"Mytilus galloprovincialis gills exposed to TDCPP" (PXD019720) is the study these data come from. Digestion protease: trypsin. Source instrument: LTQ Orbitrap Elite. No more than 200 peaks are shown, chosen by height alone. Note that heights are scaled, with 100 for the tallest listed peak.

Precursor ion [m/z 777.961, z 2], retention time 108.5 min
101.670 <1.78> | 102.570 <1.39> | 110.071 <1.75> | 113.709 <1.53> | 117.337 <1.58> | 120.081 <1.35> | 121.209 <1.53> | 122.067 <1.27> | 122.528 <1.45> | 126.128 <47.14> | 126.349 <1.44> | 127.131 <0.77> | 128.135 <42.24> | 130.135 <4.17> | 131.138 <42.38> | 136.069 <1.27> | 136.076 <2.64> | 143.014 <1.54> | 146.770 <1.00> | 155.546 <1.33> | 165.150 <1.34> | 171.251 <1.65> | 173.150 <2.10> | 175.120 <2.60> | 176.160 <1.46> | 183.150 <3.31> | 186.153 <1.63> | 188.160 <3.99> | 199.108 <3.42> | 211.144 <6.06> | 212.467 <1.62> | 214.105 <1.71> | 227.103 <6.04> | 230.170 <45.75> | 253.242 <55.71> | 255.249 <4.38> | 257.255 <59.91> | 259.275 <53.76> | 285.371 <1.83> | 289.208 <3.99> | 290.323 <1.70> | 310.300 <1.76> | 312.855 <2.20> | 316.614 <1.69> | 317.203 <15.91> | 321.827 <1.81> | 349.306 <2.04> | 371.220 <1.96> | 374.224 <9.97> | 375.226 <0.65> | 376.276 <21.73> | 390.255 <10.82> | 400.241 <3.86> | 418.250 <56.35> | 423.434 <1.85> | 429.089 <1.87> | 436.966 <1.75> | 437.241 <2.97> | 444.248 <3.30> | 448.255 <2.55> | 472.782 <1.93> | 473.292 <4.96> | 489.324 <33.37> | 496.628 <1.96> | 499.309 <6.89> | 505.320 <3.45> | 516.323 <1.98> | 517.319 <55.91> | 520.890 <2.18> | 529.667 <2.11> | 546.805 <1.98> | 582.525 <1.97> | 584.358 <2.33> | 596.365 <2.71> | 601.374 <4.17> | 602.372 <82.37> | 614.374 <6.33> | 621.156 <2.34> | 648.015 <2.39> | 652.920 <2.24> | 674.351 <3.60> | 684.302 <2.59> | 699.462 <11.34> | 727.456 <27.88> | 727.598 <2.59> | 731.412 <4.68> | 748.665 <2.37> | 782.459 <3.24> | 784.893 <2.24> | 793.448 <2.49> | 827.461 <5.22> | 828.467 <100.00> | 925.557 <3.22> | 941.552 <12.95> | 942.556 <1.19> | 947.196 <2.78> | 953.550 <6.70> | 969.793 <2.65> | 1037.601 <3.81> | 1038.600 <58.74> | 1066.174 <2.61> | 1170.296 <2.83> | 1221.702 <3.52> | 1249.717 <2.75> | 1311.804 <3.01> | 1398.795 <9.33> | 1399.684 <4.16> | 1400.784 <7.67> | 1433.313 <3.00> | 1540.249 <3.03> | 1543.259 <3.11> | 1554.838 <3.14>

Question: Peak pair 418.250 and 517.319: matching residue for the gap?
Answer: The observed gap, 99.069, agrees with the residue mass of valine (V), 99.068.

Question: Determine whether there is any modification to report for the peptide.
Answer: Yes. The peptide carries the following: a TMT 6/10/11-plex tag on the N-terminus and a TMT 6/10/11-plex tag on K10.

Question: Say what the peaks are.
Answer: 376.276 y1, 505.320 y2, 602.372 y3, 731.412 y4, 828.467 y5, 941.552 y6, 1038.600 y7, 317.203 b1, 418.250 b2, 517.319 b3, 614.374 b4, 727.456 b5, 953.550 b7, 584.358 y3-H2O, 1221.702 y9-NH3, 400.241 b2-H2O, 499.309 b3-H2O, 596.365 b4-H2O, 289.208 a1, 390.255 a2, 489.324 a3, 699.462 a5, 925.557 a7, 183.150 int(PL-CO), 199.108 int(PE-CO), 211.144 int(PL), 227.103 int(PE), 437.241 int(PLPE), 230.170 whole tag, 126.128 tag reporter, 127.131 tag reporter, 128.135 tag reporter, 130.135 tag reporter, 131.138 tag reporter, 942.556 y6 M+1

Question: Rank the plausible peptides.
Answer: (tmt)-STVPLPEPEK(tmt) (0.99)